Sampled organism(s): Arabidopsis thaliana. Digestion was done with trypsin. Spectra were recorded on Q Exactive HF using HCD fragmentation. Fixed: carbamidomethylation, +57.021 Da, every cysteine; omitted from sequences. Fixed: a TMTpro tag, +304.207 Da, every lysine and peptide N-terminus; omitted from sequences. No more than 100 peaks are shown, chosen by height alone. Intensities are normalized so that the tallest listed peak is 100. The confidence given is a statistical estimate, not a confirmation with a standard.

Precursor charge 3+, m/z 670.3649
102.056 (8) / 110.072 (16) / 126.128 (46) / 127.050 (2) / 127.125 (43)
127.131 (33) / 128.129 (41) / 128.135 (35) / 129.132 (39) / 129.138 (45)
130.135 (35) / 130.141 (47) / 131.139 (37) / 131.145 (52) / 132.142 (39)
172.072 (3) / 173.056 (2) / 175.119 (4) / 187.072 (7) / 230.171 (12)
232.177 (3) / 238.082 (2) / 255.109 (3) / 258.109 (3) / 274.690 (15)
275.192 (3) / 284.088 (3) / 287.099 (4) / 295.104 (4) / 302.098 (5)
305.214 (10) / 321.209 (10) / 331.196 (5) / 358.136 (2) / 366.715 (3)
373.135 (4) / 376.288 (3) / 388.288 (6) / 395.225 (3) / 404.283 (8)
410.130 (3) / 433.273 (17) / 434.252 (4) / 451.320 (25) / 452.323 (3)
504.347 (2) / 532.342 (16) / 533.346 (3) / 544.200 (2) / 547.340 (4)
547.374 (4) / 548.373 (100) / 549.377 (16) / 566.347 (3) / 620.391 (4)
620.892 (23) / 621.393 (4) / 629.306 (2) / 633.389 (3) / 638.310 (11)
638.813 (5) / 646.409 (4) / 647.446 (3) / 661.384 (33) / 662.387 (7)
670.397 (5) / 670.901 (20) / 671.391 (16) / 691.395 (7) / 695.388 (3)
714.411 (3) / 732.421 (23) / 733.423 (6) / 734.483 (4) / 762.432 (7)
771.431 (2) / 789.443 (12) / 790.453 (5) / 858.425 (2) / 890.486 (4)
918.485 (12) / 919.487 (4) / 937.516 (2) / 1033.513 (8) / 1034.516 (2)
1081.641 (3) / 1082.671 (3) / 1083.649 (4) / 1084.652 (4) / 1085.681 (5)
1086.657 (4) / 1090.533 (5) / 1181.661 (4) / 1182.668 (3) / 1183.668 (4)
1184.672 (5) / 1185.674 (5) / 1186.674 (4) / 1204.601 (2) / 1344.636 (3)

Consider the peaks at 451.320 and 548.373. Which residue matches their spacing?
Here the gap is 97.053, a match for proline (P) with its residue mass of 97.053.

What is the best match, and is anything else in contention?
QVEAGEDGNASVPK, almost certain, 99%

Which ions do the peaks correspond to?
[(548.37, "y2"), (131.15, "tag reporter"), (130.14, "tag reporter"), (126.13, "tag reporter"), (129.14, "tag reporter"), (127.13, "tag reporter"), (128.13, "tag reporter"), (132.14, "tag reporter"), (129.13, "tag reporter"), (131.14, "tag reporter"), (130.14, "tag reporter"), (128.14, "tag reporter"), (127.13, "tag reporter"), (661.38, "b3"), (451.32, "y1"), (732.42, "b4"), (433.27, "b1"), (532.34, "b2"), (549.38, "y2 isotope"), (274.69, "y2 2+"), (918.49, "b6"), (789.44, "b5"), (305.21, "intact tag"), (1033.51, "b7"), (102.06, "imm(E)"), (662.39, "b3 isotope"), (187.07, "int. GE"), (733.42, "b4 isotope"), (1090.53, "b8"), (302.10, "int. GED"), (790.45, "b5 isotope"), (890.49, "a6"), (919.49, "b6 isotope"), (373.14, "int. AGED"), (287.10, "int. DGN"), (647.45, "y3"), (284.09, "int. GED-H2O"), (172.07, "int. GN"), (714.41, "b4-H2O"), (258.11, "int. EAG"), (452.32, "y1 isotope"), (533.35, "b2 isotope"), (1344.64, "b11-H2O"), (633.39, "a3"), (275.19, "y2 2+ isotope"), (1034.52, "b7 isotope"), (771.43, "b5-H2O"), (173.06, "int. DG"), (358.14, "int. DGNA"), (504.35, "a2")]

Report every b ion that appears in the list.
b1, b2, b3, b4, b5, b6, b7 and b8.

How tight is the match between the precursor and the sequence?
Theoretical m/z = 670.3647, thus error = +0.3 ppm.